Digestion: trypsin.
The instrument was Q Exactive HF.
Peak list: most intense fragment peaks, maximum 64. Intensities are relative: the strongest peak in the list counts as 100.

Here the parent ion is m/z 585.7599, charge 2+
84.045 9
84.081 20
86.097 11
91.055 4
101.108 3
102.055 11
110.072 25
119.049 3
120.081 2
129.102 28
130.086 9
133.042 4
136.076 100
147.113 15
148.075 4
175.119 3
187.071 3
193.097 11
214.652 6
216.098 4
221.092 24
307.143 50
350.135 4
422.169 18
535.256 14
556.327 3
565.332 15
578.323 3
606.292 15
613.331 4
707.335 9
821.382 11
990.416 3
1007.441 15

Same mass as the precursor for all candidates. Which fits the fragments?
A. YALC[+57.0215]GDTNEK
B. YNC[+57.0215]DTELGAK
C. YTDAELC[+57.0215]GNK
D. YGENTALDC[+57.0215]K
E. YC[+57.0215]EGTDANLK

Candidate D: YGENTALDC[+57.0215]K.

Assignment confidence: secure, 99%
What each peak is:
immonium E-H2O	84.045
immonium K-NH3	84.081
immonium L/I	86.097
immonium K	101.108
immonium E	102.055
y1-H2O	129.102
y1-NH3	130.086
immonium C(cam)	133.042
immonium Y	136.076
y1	147.113
int(GE)	187.071
a2	193.097
int(NT)	216.098
b2	221.092
y2	307.143
b3	350.135
y3	422.169
y4	535.256
y5	606.292
y6	707.335
y7	821.382
y9-NH3	990.416
y9	1007.441